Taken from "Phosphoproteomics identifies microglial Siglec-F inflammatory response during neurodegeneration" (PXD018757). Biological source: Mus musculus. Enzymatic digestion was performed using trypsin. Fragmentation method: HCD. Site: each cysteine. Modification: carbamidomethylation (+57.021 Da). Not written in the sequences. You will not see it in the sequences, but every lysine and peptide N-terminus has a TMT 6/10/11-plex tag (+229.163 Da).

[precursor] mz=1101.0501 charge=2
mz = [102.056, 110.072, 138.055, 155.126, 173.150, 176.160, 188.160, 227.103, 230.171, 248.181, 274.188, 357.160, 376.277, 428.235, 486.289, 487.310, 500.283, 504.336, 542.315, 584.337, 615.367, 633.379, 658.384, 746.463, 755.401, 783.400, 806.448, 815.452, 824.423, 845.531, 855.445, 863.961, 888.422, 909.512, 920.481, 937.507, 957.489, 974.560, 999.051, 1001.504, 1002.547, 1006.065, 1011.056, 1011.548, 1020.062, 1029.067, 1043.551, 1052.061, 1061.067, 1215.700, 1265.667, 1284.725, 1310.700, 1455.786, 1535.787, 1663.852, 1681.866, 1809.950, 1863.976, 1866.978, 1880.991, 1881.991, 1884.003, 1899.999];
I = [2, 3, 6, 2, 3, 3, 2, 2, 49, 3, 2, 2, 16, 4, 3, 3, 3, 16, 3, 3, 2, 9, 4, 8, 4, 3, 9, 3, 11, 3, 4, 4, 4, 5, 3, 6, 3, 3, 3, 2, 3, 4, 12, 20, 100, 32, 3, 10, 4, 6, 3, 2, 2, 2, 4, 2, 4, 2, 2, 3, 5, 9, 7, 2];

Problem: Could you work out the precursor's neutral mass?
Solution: 2200.086 Da. Working: subtract the proton mass 1.00728 from the m/z, then multiply by 2.

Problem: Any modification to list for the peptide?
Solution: Yes, modified as follows: oxidation on M1 and phosphorylation on S6.

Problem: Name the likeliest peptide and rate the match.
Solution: M[+15.9949]DRGNS[+79.9663]LPCVLEQK, 0.99

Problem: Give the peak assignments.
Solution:
102.056 → imm(E)
230.171 → whole tag
357.160 → int PCV
376.277 → y1
428.235 → b2-64
487.310 → y2-17
504.336 → y2
584.337 → b3-64
615.367 → y3-18
633.379 → y3
746.463 → y4
755.401 → b5-64
806.448 → y12-98(2+)
845.531 → y5
863.961 → y13-98(2+)
888.422 → b6-98
1001.504 → b7-98
1052.061 → parent-98(2+)
1215.700 → y8
1284.725 → y9-98
1455.786 → y11-98

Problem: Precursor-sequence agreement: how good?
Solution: Theoretical m/z 1101.0466; mass error +3.1 ppm.